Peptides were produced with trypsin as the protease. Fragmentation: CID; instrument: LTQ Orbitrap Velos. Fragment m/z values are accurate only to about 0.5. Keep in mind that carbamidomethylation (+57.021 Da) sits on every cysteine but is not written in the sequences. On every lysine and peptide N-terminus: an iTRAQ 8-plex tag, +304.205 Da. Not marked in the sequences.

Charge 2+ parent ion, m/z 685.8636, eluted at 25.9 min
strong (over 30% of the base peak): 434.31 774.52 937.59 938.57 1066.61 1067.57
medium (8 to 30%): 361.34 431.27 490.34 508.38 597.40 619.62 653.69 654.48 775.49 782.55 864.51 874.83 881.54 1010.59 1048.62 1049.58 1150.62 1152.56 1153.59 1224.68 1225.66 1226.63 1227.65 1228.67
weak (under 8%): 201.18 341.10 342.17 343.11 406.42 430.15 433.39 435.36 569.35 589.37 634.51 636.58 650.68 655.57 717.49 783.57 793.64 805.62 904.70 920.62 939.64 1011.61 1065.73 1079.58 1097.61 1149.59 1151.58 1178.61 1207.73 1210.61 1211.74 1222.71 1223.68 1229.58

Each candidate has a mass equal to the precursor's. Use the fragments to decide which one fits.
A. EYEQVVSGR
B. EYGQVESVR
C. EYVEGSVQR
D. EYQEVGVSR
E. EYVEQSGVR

B fits best. Matches (b and y ions) = 4 for A, 13 for B, 4 for C, 6 for D and 5 for E.

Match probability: 0.99
Ions assigned: 361.34 = y3 | 490.34 = y4 | 589.37 = y5 | 717.49 = y6 | 774.52 = y7 | 937.59 = y8 | 434.31 = b1 | 597.40 = b2 | 654.48 = b3 | 782.55 = b4 | 881.54 = b5 | 1010.59 = b6 | 1097.61 = b7 | 920.62 = y8-NH3 | 864.51 = b5-NH3 | 1079.58 = b7-H2O | 1178.61 = b8-H2O | 406.42 = a1 | 569.35 = a2 | 435.36 = b1 M+1 | 655.57 = b3 M+1 | 775.49 = y7 M+1 | 783.57 = b4 M+1 | 1011.61 = b6 M+1